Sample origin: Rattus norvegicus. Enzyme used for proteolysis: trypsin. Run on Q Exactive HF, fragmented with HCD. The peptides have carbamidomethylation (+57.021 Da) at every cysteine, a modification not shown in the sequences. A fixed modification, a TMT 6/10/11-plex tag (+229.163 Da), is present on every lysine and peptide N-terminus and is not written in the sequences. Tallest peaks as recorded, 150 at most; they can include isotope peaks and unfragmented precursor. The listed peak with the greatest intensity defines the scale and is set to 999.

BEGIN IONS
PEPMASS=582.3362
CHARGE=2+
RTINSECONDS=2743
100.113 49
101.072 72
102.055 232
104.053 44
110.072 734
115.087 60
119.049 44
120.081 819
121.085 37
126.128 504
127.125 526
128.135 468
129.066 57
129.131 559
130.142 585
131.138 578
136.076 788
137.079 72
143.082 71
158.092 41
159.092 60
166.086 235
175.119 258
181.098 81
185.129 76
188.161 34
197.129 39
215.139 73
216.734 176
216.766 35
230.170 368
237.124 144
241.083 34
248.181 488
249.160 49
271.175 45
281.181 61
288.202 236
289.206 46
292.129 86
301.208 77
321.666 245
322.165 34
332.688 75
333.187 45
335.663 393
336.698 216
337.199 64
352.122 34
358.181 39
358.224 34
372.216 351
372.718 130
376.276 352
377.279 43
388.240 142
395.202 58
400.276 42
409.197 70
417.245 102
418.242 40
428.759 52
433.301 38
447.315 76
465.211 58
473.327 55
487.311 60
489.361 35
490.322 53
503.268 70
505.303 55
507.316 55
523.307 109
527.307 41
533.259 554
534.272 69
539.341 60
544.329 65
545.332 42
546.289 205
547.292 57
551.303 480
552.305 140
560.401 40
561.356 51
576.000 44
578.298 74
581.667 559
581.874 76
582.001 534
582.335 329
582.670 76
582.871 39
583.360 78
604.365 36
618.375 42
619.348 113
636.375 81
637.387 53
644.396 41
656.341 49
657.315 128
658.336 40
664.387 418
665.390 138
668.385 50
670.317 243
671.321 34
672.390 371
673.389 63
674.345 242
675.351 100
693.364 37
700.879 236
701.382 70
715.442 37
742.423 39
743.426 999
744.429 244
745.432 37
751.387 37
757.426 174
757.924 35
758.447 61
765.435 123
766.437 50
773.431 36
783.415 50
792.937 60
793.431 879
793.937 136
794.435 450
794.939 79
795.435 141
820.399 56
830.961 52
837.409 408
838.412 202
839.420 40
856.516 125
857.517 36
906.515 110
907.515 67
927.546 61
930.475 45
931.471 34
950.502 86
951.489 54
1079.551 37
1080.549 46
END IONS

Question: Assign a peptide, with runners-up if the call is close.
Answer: VASGQALAAF (prob. 0.99)

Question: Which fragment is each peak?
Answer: b6 743.43; immonium F 120.08; reporter ion 130.14; reporter ion 131.14; reporter ion 129.13; reporter ion 127.13; reporter ion 126.13; reporter ion 128.14; b5 672.39; intact tag 230.17; p++ 582.34; b6 isotope 744.43; y1 166.09; y2 237.12; b7 856.52; immonium Q 101.07; b4 544.33; b5 isotope 673.39; b8 927.55; b3 487.31; b2 400.28; b4 isotope 545.33; a5 644.40; b6 2nd isotope 745.43; immonium F isotope 121.09; b7 isotope 857.52